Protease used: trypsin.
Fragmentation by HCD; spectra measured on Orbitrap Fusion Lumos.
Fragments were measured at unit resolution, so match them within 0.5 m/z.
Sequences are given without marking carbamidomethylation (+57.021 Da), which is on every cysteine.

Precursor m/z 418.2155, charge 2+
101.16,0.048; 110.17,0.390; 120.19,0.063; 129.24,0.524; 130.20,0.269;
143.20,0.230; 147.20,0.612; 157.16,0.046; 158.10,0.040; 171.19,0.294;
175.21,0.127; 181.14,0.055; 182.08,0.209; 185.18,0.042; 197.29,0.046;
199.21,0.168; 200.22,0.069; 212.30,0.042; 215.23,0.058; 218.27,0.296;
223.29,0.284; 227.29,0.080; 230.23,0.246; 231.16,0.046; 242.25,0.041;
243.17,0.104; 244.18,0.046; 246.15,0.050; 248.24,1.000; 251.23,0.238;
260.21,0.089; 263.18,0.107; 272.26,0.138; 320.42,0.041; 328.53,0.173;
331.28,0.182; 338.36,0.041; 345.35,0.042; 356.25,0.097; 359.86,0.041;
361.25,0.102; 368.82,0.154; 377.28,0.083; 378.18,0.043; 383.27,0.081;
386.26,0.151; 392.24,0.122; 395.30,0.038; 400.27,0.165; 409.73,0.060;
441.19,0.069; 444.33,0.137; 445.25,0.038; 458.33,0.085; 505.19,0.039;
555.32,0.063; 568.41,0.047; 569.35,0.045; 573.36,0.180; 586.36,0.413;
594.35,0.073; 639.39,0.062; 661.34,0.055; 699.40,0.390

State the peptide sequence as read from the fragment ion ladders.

From precursor m/z 418.2155 and charge 2+, the neutral mass comes to 834.416 Da.

y-ion series, C-terminus onward, starting at 19.018 (water plus a proton):
y1 147.20: +128.18 = K/Q
y2 218.27: +71.07 = A
y3 331.28: +113.01 = L/I
y4 444.33: +113.05 = L/I
y5 573.36: +129.03 = E
How far from the last y ion to MH+? 262.06 = tentatively D + F, or D + M(+15.99), or M + M, or V + Y, order unknown

Here is the b series, read from the N-terminus and starting from a proton (1.007):
b2 263.18: +262.17 = tentatively D + F, or D + M(+15.99), or M + M, or V + Y, order unknown
b3 392.24: +129.06 = E
b4 505.19: +112.95 = L/I
From the last b ion to the whole peptide (MH+, less water): 312.22 = tentatively R + R

Putting the steps together: <gap 262.17>ELLA(K/Q). This is not a full sequence. Read L as L or I.

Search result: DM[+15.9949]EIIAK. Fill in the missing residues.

262.17 = DM[+15.9949] (calculated 262.062)
The peptide's calculated mass is 834.416 Da.

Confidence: high, 99%
Peaks accounted for:
129.24  y_1-H2O
147.20  y_1
218.27  y_2
263.18  b_2
331.28  y_3
392.24  b_3
444.33  y_4
445.25  y_4 iso1
505.19  b_4
555.32  y_5-H2O
573.36  y_5
661.34  a_6